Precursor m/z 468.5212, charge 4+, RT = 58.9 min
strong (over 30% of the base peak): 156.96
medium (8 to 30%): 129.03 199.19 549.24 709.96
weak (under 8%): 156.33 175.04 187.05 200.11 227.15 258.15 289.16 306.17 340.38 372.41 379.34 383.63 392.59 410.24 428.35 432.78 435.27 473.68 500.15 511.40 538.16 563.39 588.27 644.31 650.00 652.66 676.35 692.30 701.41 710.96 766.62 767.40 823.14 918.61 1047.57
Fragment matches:
- y1 +R, 175.04
- y2 +M, 306.17
- y3 +E, 435.27
- y4 +K, 563.39
- y5 +L, 676.35
- y7 +EL, 918.61
- y8 +E, 1047.57
- y9++ +K, 588.27
- y12++ +INE, 766.62
- y13+++ +L, 549.24
- b2 +LI, 227.15
- b3 +L, 340.38
- y1-H2O, 156.96
- y2-NH3, 289.16
- a2, 199.19
- y11++ or b12-H2O++, 709.96
ID: LILINEKEELLKEMR
Match probability: 99%
Modifications: none
Chemical formula: C83H147N21O25S
Precursor mass error: -2.2 ppm
Matched intensity: 68%
Observed mass: 1870.056 Da
Order taken from the database: I4-E6, E9-L10

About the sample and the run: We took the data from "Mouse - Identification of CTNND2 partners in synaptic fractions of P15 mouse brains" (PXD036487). Source organism: Mus musculus. Recorded for this sample: strain: Swiss; material: brain synaptic membrane fraction; time: postnatal day 15. Proteolysis: trypsin. Spectra were acquired by HCD fragmentation; the instrument was Orbitrap Fusion. Fragment m/z values are accurate only to about 0.5.